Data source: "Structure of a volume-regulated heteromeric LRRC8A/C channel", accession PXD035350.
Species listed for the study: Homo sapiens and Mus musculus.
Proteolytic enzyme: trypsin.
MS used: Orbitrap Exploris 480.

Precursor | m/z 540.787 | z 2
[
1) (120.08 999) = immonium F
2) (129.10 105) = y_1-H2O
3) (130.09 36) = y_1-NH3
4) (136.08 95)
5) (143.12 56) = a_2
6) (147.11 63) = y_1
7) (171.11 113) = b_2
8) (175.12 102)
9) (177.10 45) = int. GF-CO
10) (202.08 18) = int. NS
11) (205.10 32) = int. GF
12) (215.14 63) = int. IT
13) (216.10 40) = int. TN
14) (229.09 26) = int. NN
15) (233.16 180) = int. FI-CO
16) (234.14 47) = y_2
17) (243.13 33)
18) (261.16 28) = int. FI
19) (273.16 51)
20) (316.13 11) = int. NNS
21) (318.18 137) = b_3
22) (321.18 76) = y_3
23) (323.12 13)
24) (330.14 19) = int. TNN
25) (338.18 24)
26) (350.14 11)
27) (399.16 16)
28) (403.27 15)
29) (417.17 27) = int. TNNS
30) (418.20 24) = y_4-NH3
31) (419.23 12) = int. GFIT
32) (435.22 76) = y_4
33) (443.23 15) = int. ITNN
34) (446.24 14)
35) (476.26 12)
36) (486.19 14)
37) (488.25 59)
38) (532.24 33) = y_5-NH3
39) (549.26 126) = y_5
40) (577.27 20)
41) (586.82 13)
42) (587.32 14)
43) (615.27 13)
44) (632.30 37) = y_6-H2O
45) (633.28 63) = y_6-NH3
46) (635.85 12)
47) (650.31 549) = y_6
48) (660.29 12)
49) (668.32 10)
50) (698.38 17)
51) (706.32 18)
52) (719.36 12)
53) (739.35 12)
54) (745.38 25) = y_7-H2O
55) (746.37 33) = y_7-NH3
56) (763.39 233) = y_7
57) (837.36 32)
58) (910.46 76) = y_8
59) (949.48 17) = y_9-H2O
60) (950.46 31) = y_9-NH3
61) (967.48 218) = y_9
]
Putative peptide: LGFITNNSSK - 99%
Theoretical neutral mass: 1079.5611 Da
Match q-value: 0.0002
Observed mass: 1079.559 Da
Residues whose order the peaks leave open: none